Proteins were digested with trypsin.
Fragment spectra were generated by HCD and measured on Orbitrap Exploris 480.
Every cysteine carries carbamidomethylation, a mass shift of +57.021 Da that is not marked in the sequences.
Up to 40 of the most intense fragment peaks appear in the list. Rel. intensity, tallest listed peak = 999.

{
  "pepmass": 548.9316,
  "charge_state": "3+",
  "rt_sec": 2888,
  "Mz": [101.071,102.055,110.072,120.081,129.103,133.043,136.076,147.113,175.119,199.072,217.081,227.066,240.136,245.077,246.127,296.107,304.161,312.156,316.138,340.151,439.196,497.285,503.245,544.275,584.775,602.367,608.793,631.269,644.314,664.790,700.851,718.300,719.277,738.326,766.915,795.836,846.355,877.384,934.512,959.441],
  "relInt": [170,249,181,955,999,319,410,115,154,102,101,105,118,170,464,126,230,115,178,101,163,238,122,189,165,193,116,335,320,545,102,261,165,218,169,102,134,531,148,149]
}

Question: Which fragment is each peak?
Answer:
175.119 → y1
304.161 → y2
631.269 → y5
316.138 → y5^2
718.300 → y6
846.355 → y7
959.441 → y8
544.275 → y9^2
608.793 → y10^2
644.314 → y11^2
700.851 → y12^2
245.077 → b2
227.066 → b2-18
340.151 → b3-18
102.055 → a1
217.081 → a2
101.071 → immonium Q

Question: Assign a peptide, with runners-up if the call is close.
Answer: EDIAEKLQSPDDER
Estimated confidence: very strong

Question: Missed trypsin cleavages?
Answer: The number of missed sites is 1: after K6.